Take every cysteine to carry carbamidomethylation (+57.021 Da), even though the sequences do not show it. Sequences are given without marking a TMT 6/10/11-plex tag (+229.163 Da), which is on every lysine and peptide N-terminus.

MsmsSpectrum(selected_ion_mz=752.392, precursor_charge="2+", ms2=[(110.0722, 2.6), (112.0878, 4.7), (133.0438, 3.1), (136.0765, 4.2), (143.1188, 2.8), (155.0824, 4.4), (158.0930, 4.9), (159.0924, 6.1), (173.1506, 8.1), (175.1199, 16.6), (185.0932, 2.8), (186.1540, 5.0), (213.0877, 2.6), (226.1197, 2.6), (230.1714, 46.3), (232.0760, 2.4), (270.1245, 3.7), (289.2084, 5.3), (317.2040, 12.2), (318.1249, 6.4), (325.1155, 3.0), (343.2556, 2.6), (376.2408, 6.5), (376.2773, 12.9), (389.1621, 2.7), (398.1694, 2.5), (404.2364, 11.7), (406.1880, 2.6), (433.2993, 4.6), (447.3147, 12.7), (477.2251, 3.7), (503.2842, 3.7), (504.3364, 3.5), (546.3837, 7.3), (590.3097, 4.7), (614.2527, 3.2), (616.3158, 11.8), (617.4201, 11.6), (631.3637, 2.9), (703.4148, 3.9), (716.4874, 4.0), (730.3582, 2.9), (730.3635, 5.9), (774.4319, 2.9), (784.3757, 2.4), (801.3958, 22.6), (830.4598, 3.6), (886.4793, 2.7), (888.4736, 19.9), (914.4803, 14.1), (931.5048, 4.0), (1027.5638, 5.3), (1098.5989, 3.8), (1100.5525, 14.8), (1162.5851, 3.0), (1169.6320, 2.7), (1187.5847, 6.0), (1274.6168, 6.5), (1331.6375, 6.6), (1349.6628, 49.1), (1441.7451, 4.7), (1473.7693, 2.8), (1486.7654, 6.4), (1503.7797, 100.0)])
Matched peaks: 112.0878 = immonium R-17, 133.0438 = immonium C(cam), 158.0930 = y1-17, 175.1199 = y1, 230.1714 = tag ion, 289.2084 = a1, 317.2040 = b1, 318.1249 = y2-17, 376.2408 = a2, 389.1621 = y3-17, 398.1694 = internal PDNA, 404.2364 = b2, 406.1880 = y3, 477.2251 = y4, 590.3097 = y5, 616.3158 = b4, 730.3582 = b5, 774.4319 = y7, 784.3757 = b6-17, 801.3958 = b6, 886.4793 = a7, 888.4736 = y8, 914.4803 = b7, 1027.5638 = b8, 1098.5989 = b9, 1100.5525 = y10, 1169.6320 = b10, 1187.5847 = y11, 1503.7797 = precursor
Assignment: SSPDNALLAACR
ID confidence: confident, 99%
Competing matches: none in contention
Mods: only the fixed ones
Elemental formula: C59[13C]4H107N18[15N]O21S
Monoisotopic mass: 1502.7714 Da
Share of listed intensity explained: 62%
Backbone bonds with an ion: 10 of 11
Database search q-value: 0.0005
Residues the ladder does not order: P3-D4

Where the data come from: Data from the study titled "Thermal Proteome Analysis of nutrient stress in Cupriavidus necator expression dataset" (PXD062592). The sample comes from Cupriavidus necator H16. Experimental condition: strain: H16; material: cells. Proteins were proteolysed with trypsin. Spectra were acquired on Q Exactive. Fragments with a clear isotope pattern were recalculated as singly charged ions.